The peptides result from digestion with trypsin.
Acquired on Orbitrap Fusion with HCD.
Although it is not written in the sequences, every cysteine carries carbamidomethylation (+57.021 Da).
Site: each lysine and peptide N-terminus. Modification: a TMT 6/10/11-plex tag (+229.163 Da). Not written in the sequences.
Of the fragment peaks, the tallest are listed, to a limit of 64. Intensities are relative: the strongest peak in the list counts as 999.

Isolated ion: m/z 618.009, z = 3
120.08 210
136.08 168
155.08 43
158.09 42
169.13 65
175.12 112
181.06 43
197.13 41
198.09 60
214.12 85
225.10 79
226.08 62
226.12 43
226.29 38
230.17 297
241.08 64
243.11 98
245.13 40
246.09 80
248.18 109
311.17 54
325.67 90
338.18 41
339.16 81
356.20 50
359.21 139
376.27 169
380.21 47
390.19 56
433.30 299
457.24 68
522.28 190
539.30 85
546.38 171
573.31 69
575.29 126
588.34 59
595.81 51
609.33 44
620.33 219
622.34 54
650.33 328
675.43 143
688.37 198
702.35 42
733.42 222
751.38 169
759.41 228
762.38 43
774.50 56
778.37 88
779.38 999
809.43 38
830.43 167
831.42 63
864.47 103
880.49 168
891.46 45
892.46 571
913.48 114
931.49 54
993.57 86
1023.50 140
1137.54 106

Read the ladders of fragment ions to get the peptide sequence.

The precursor has m/z 618.009 and charge 3+, which gives a neutral mass of 1851.005 Da.

From the C-terminus, the y series, with water plus one proton (19.018) as its origin:
y1 376.27: +357.25 = K(+229.16)
y2 433.30: +57.03 = G
y3 546.38: +113.08 = L/I
y4 675.43: +129.05 = E
y5 774.50: +99.07 = V
From the final y ion to the full peptide (MH+): 1077.51 = residues not identified by this step

We read the b series from the N-terminus, starting from a proton (1.007):
b? 575.29: +574.28 = residues not identified by this step
b? 688.37: +113.08 = L/I
b? 759.41: +71.04 = A
b? 830.43: +71.02 = A
b? 931.49: +101.06 = T

b 931.49 plus y 774.50 differs from the neutral mass plus two protons by 147.03 = M(+15.99)

These steps get as far as [gap 574.28]LAATM[+15.9949]VELGK, leaving the gaps open. L is written for L/I.

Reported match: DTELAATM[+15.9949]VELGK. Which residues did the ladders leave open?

[+229.1629]-DTE accounts for the 574.28 gap (calc. 574.280).
Calculated mass 1851.007 Da; observed 1851.005 Da.

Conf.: 99%
What each peak is: y2 433.30, intact tag 230.17, b5 759.41, b4 688.37, y3 546.38, y1 376.27, b6 830.43, y4 675.43, b3 575.29, b7-H2O 913.48, y5 774.50, b7 931.49